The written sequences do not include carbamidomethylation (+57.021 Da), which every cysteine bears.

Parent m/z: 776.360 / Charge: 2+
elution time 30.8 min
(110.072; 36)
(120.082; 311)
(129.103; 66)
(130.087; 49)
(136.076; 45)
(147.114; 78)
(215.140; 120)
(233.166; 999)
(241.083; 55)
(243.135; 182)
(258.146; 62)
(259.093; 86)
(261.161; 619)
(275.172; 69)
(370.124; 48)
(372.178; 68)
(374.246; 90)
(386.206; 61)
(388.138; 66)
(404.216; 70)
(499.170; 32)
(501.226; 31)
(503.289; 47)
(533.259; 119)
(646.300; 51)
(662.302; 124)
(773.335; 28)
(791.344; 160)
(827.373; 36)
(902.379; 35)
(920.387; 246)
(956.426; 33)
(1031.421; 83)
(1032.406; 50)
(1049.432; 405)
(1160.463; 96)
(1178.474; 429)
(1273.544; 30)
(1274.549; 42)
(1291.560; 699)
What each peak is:
y1 +K: 147.114
y2 +Q: 275.172
y3 +E: 404.216
y4 +E: 533.259
y5 +E: 662.302
y6 +E: 791.344
y7 +E: 920.387
y8 +E: 1049.432
y9 +E: 1178.474
y10 +L: 1291.560
b2 +FI: 261.161
b3 +L: 374.246
b4 +E: 503.289
y1-H2O: 129.103
y1-NH3: 130.087
y2-NH3: 258.146
y3-H2O: 386.206
y6-H2O: 773.335
y7-H2O: 902.379
y8-H2O: 1031.421
y8-NH3: 1032.406
y9-H2O: 1160.463
y10-H2O: 1273.544
a2: 233.166
int(LE-CO): 215.140
int(EE-H2O): 241.083
int(LE): 243.135
int(EE): 259.093
int(EEE-H2O): 370.124
int(LEE): 372.178
int(EEE): 388.138
imm. F: 120.082
y10-H2O M+1: 1274.549
Sequence: FILEEEEEEEQK
Chance of being right: 0.99
Next best: nothing close
Mods: none
Molecular formula: C67H102N14O28
Monoisotopic mass: 1550.6988 Da
Share of listed intensity explained: 96%
From protein: DNA repair protein complementing XP-A cells (XPA, P23025)
Position in protein: 75-86
Measured neutral mass: 1550.705 Da
Order taken from the database: F1-I2

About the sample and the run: The sample was prepared from Homo sapiens. Precursor fragmentation: HCD.